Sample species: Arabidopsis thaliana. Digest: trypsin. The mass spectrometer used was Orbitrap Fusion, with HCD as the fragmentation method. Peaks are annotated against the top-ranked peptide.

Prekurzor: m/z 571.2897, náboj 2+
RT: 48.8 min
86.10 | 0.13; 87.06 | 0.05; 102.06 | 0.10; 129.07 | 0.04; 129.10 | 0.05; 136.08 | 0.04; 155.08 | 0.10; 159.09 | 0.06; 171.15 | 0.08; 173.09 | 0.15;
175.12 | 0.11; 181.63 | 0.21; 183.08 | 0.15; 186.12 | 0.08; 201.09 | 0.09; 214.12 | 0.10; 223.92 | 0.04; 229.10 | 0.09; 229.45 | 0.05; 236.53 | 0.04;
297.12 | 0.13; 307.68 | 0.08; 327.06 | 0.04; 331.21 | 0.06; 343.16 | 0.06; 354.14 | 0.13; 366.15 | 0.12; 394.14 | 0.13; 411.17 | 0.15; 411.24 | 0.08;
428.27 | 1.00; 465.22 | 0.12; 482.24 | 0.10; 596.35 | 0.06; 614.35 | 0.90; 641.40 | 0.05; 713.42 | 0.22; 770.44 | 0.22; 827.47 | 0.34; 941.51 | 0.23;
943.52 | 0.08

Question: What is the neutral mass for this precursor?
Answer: Evaluating 2 × (m/z − 1.00728) gives 1140.565 Da.

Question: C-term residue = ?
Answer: R = arginine.

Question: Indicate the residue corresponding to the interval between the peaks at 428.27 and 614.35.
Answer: Gap 186.08: tryptophan (W), residue mass 186.08.

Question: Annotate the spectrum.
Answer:
y1 +R 175.12
y3 +GV 331.21
y4 +P 428.27
y5 +W 614.35
y5²⁺ 307.68
y6 +V 713.42
y7 +G 770.44
y8 +G 827.47
y9 +N 941.51
b2 +EA 201.09
y4-NH3 411.24
b2-H2O 183.08
b3-H2O 297.12
b4-H2O 354.14
b5-H2O 411.17
a1 102.06
a2 173.09
internal-PG 155.08
internal-GGV 214.12
internal-NGG 229.10
Imm-N 87.06
Imm-W 159.09

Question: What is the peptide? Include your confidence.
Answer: EANGGVWPGVR, probability 99%